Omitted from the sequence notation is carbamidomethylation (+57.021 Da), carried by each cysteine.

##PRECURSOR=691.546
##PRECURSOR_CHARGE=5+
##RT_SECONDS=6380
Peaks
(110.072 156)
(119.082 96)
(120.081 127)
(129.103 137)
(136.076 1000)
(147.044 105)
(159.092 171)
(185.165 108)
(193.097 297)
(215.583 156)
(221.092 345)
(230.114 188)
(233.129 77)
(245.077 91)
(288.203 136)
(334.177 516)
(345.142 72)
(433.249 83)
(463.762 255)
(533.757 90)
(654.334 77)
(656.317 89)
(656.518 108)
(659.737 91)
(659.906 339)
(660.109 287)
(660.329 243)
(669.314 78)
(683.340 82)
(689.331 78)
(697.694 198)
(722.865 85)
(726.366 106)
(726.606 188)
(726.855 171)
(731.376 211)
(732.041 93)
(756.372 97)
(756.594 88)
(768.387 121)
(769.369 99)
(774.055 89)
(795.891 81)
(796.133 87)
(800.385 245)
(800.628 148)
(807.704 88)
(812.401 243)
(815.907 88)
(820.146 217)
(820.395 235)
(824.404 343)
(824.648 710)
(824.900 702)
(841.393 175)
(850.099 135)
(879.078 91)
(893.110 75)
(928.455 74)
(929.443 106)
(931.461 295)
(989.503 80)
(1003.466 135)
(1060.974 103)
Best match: GYLVTQDELDQTLEEFKAQFGDKPSEGRPR
Conf.: probable, 90%
Other candidates: none in contention
Modifications: none; Formula: C151H233N41O52; Intensity explained: 35%; Cleavages seen: 13 of 29; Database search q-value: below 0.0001; Species: Mus musculus; Observed mass: 3452.694 Da
Peak identities: y8^2 = 463.762 | y13^2 = 722.865 | y17^2 = 989.503 | y18^3 +L = 697.694 | y19^3 +T = 731.376 | y20^3 +Q = 774.055 | y21^3 +D = 812.401 | y22^3 +L = 850.099 | y23^3 +E = 893.110 | y24^3 +D = 931.461 | b2 +GY = 221.092 | b3 +L = 334.177 | b4 +V = 433.249 | a2 = 193.097 | int. TQD = 345.142 | imm. F = 120.081 | imm. Y = 136.076

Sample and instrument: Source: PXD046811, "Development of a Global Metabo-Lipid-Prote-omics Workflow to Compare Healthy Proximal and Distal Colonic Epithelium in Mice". The material is from Mus musculus. Proximal and distal colonic epithelium of healthy wild-type mice were compared using a combined metabolomics, lipidomics and proteomics workflow. Each colon region was sampled from four mice in three biopsies each. The proteomics data are label-free. Recorded for this sample: genotype: wild type; health: healthy. Digestion: trypsin. Instrument: Q Exactive HF-X; fragmentation: HCD.